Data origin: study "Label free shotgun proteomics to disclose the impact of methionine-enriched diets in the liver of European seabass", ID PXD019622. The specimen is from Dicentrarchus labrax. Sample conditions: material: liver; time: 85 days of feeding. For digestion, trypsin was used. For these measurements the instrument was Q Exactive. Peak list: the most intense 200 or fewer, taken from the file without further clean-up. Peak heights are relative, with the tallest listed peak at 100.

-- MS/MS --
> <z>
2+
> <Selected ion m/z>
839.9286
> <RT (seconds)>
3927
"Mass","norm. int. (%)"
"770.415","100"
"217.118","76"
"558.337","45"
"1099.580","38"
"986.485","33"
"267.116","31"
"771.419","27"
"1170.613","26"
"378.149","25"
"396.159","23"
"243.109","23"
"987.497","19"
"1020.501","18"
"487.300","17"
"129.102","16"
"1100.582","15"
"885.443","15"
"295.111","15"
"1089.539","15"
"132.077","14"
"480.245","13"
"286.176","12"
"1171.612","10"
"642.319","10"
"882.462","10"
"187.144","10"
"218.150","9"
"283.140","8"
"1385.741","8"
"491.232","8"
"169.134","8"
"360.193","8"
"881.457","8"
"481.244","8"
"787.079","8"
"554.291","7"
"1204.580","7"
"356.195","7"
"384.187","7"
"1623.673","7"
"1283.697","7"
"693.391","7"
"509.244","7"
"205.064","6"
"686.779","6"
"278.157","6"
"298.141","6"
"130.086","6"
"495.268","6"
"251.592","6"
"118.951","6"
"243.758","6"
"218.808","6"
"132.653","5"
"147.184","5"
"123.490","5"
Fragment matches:
- 487.30: y4
- 558.34: y5 +A
- 770.42: y7 +PD
- 885.44: y8 +D
- 986.49: y9 +T
- 1099.58: y10 +L
- 1170.61: y11 +A
- 1283.70: y12 +L
- 295.11: b2 +MY
- 396.16: b3 +T
- 509.24: b4 +L
- 129.10: y1-18
- 130.09: y1-17
- 378.15: b3-18
- 491.23: b4-18
- 267.12: a2
- 286.18: TLA internal
- 771.42: y7 isotope
- 987.50: y9 isotope
- 1100.58: y10 isotope
- 1171.61: y11 isotope
Possible sequences: {"MYTLALTDPDAPSRK": "very high"}
Modified residues: none | Elemental formula: C73H119N19O24S | Calculated monoisotopic mass: 1677.8396 Da | Backbone bonds with an ion: 9 of 14 | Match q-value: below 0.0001 | Protein match: Phosphatidylethanolamine binding protein 1 (A0A8C4HJV6) | Precursor neutral mass: 1677.843 Da | Residues the ladder does not order: M1-Y2, P9-D10, P12-K15